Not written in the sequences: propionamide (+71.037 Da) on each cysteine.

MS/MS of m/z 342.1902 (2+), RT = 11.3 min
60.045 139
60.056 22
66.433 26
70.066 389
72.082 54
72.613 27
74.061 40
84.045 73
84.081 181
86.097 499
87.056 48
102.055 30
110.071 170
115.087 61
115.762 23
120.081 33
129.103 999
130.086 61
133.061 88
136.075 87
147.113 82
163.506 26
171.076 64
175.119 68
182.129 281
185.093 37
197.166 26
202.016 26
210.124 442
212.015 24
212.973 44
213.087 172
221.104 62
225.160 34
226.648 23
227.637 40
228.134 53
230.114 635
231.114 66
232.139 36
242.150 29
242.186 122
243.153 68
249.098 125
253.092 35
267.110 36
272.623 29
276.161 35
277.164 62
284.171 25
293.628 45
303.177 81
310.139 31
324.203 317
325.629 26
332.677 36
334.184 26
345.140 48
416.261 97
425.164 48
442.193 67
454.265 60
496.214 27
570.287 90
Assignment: KLDPPGG (tentative)
Observed mass: 682.366 Da
Interpreted peaks:
- y3, 230.11
- L/I immonium, 86.10
- P immonium, 70.07
- K-NH3 immonium, 84.08
- b2, 242.19
- y2, 133.06
- y5, 442.19
- b4, 454.27
- b4++, 227.64
- b5++, 276.16
- b2-NH3, 225.16
- internal DPP, 310.14

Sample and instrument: The origin of the sample is Bos taurus. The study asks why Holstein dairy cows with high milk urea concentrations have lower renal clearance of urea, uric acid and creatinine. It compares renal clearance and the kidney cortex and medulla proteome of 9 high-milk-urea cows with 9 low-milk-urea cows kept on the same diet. Recorded for this sample: strain: German Holstein; material: kidney cortex and medulla; medium: total mixed ration, 15% crude protein. Digestion was done with trypsin. Instrument = Q Exactive HF.